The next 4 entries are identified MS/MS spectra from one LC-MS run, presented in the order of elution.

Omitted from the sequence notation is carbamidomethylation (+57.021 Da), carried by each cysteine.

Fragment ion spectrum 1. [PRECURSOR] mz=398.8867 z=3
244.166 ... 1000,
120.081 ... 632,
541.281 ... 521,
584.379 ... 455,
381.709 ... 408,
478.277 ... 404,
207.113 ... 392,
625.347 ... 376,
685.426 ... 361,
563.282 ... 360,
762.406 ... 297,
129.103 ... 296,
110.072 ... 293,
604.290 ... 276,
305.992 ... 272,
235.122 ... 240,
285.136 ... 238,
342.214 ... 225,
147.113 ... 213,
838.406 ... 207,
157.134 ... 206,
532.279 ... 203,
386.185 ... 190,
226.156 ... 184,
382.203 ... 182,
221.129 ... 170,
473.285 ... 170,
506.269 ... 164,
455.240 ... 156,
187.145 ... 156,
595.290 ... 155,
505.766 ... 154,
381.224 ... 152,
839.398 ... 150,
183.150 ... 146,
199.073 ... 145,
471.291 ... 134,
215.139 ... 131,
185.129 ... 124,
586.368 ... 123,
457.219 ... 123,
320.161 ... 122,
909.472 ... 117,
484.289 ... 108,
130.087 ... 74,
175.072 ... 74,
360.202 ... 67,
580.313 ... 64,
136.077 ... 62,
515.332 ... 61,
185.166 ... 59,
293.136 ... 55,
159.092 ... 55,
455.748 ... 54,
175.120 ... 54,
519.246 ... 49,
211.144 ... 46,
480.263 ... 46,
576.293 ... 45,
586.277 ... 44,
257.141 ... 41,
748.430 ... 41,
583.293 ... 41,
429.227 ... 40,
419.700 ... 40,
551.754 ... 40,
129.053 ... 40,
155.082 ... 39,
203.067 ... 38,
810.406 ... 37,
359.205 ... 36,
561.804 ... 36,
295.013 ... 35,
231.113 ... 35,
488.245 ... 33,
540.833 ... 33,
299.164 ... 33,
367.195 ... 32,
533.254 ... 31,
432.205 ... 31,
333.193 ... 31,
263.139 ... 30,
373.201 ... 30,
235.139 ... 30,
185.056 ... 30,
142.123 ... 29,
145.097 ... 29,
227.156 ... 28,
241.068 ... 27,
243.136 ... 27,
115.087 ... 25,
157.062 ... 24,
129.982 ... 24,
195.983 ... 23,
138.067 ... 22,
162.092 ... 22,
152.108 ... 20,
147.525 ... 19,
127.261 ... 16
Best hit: IATFHFPHPK (0.99)
Formula: C59H83N15O12 | Cleavages seen: 9 of 9 | From protein: Torsin-3A (TOR3A, Q9H497) | Measured neutral mass: 1193.638 Da | Order not fixed by the main ion series: none
Peak annotations: 110.072 [immonium H] | 120.081 [immonium F] | 129.103 [y1-H2O] | 130.087 [y1-NH3] | 147.113 [y1] | 157.134 [a2] | 185.129 [b2] | 226.156 [y2-H2O] | 235.122 [internal PH] | 244.166 [y2] | 257.141 [internal FH-CO] | 285.136 [internal FH] | 320.161 [internal ATF] | 381.224 [y3] | 381.709 [y6++] | 386.185 [internal TFH] | 432.205 [internal FHF] | 455.240 [y7++] | 457.219 [internal ATFH] | 478.277 [y4] | 505.766 [y8++] | 506.269 [y8++ M+1] | 519.246 [internal HFPH] | 532.279 [y9-H2O++] | 533.254 [internal TFHF] | 541.281 [y9++] | 625.347 [y5] | 762.406 [y6] | 909.472 [y7]

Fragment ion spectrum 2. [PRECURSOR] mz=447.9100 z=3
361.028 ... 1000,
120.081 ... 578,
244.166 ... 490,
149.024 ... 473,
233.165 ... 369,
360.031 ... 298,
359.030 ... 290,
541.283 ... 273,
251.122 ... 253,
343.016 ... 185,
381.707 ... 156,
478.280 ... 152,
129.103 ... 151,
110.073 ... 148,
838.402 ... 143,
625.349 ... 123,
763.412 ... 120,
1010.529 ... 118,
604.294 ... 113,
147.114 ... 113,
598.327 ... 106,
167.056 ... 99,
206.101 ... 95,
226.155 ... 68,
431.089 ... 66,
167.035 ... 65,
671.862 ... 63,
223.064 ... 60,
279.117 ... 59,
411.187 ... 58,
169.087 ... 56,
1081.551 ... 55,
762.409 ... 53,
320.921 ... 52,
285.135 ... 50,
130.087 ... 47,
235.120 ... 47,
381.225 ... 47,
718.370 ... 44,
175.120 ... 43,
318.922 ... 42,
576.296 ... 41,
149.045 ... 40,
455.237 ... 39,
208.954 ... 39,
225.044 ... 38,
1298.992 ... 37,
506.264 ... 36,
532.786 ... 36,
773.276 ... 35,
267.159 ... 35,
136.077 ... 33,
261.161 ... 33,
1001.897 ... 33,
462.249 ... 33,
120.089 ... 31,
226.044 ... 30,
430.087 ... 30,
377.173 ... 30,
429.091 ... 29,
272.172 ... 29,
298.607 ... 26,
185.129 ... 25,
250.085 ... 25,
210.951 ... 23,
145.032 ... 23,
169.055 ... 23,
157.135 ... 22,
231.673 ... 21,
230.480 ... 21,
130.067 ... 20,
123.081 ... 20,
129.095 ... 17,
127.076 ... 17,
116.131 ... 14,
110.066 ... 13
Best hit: FIATFHFPHPK (0.99)
Formula: C68H92N16O13 | Cleavages seen: 9 of 10 | From protein: Torsin-3A (TOR3A, Q9H497) | Measured neutral mass: 1340.708 Da | Order not fixed by the main ion series: F1-I2
Peak annotations: 110.073 [immonium H] | 120.081 [immonium F] | 129.103 [y1-H2O] | 130.087 [y1-NH3] | 147.114 [y1] | 226.155 [y2-H2O] | 233.165 [a2] | 244.166 [y2] | 261.161 [b2] | 381.225 [y3] | 381.707 [y6++] | 455.237 [y7++] | 478.280 [y4] | 541.283 [y9++] | 625.349 [y5] | 762.409 [y6] | 1010.529 [y8] | 1081.551 [y9]

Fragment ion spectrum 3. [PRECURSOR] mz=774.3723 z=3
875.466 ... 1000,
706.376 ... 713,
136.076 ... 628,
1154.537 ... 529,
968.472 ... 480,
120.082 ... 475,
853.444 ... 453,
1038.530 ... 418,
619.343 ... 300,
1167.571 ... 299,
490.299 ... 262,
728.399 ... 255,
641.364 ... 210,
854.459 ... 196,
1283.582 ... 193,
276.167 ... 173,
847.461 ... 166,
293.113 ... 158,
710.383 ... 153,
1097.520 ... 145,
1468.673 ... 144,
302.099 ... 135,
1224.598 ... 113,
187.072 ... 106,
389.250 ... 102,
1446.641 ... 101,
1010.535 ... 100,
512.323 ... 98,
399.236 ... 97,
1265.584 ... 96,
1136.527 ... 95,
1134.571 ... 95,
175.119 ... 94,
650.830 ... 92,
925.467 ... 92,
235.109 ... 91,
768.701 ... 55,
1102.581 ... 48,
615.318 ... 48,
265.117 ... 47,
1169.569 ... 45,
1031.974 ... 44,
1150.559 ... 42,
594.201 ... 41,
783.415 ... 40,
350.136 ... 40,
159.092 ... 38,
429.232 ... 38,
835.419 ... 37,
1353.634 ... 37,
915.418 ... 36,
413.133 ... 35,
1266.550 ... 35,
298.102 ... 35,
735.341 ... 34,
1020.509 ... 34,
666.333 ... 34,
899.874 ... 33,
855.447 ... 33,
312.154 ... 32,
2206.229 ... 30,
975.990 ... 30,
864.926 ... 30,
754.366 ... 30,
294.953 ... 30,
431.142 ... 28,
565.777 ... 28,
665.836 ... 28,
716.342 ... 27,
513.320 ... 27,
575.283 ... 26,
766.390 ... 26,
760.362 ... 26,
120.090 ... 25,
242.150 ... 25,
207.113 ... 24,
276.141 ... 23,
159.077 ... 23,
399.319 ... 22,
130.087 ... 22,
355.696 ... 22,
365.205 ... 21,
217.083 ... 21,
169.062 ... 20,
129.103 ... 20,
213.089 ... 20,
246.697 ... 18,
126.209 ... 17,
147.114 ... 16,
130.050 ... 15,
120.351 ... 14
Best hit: RIEIESFYEGEDFSETLTR (0.99)
Formula: C102H153N25O37 | Cleavages seen: 16 of 18 | From protein: Endoplasmic reticulum chaperone BiP (HSPA5, P11021) | Measured neutral mass: 2320.095 Da | Order not fixed by the main ion series: R1-E3
Peak annotations: 120.082 [immonium F] | 136.076 [immonium Y] | 159.077 [internal EG-CO] | 169.062 [internal EG-H2O] | 175.119 [y1] | 187.072 [internal EG] | 207.113 [internal SF-CO] | 217.083 [internal ES] | 235.109 [internal SF] | 265.117 [internal YE-CO] | 276.167 [y2] | 293.113 [internal YE] | 302.099 [internal GED] | 350.136 [internal YEG] | 355.696 [b6-H2O++] | 389.250 [y3] | 399.236 [b3] | 429.232 [b7-H2O++] | 431.142 [internal EGED] | 490.299 [y4] | 512.323 [b4] | 575.283 [b9-H2O++] | 619.343 [y5] | 641.364 [b5] | 706.376 [y6] | 710.383 [b6-H2O] | 728.399 [b6] | 768.701 [p-NH3+++] | 853.444 [y7] | 875.466 [b7] | 968.472 [y8] | 1010.535 [a8] | 1020.509 [b8-H2O] | 1038.530 [b8] | 1097.520 [y9] | 1136.527 [y10-H2O] | 1154.537 [y10] | 1167.571 [b9] | 1224.598 [b10] | 1266.550 [y11-NH3] | 1283.582 [y11] | 1353.634 [b11] | 1446.641 [y12] | 1468.673 [b12]

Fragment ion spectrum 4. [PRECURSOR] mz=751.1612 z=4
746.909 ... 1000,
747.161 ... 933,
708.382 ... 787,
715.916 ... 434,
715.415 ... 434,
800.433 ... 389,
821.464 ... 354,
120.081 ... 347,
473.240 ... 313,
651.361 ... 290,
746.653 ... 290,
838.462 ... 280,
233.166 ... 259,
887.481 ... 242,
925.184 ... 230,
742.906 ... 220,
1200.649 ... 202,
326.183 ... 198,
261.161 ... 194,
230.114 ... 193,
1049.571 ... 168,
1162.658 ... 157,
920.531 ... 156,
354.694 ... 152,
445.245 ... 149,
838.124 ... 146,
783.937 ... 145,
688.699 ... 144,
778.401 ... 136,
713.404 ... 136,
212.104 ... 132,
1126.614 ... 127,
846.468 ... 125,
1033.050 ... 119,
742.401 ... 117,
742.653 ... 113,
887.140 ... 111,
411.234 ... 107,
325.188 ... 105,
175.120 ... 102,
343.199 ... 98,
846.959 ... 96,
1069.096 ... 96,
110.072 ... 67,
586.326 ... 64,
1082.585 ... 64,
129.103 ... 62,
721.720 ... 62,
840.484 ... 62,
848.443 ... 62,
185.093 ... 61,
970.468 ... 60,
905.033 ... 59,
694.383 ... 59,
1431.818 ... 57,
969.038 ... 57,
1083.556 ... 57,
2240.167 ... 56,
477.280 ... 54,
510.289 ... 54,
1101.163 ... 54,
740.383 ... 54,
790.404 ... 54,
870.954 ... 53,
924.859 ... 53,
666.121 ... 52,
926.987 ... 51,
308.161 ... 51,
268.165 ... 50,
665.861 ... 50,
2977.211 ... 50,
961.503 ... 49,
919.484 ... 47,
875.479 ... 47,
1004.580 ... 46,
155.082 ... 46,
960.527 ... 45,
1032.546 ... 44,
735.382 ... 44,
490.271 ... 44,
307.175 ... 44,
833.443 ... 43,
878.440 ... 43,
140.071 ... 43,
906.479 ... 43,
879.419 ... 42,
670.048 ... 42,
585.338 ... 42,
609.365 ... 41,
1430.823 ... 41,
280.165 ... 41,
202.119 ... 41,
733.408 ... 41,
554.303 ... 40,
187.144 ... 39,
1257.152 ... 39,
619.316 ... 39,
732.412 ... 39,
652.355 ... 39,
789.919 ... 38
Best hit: QTLFIFDEAEKLHPGLLEVLGPHLER (0.99)
Formula: C139H217N35O39 | Cleavages seen: 18 of 25 | From protein: Torsin-3A (TOR3A, Q9H497) | Measured neutral mass: 3000.616 Da | Order not fixed by the main ion series: Q1-T2, A9-K11, P14-L16, H23-E25
Peak annotations: 110.072 [immonium H] | 120.081 [immonium F] | 155.082 [internal PG] | 175.120 [y1] | 202.119 [a2] | 212.104 [b2-H2O] | 230.114 [b2] | 233.166 [internal LF-CO] | 261.161 [internal LF] | 268.165 [internal PGL] | 325.188 [b3-H2O] | 326.183 [y5++] | 343.199 [b3] | 354.694 [y6++] | 411.234 [y7++] | 473.240 [b4-NH3] | 477.280 [y13+++] | 490.271 [b4] | 554.303 [y4] | 585.338 [b5-H2O] | 586.326 [b5-NH3] | 609.365 [internal PGLLEV] | 651.361 [y5] | 670.048 [y18+++] | 708.382 [y6] | 715.415 [y13++] | 715.916 [y13++ M+1] | 732.412 [b6-H2O] | 746.653 [p-H2O++++] | 746.909 [p-NH3++++] | 747.161 [p-NH3++++ M+1] | 778.401 [b13-NH3++] | 783.937 [y14++] | 800.433 [y21+++] | 821.464 [y7] | 838.124 [y22+++] | 838.462 [y22+++ M+1] | 840.484 [y15++] | 887.140 [y23+++] | 887.481 [y23+++ M+1] | 920.531 [y8] | 924.859 [y24+++] | 960.527 [y17-NH3++] | 1004.580 [y18++] | 1032.546 [y9-NH3] | 1033.050 [b18-NH3++] | 1049.571 [y9] | 1069.096 [y19++] | 1082.585 [b19-NH3++] | 1126.614 [y20++] | 1162.658 [y10]

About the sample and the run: The material is from Homo sapiens. Frag. method: HCD.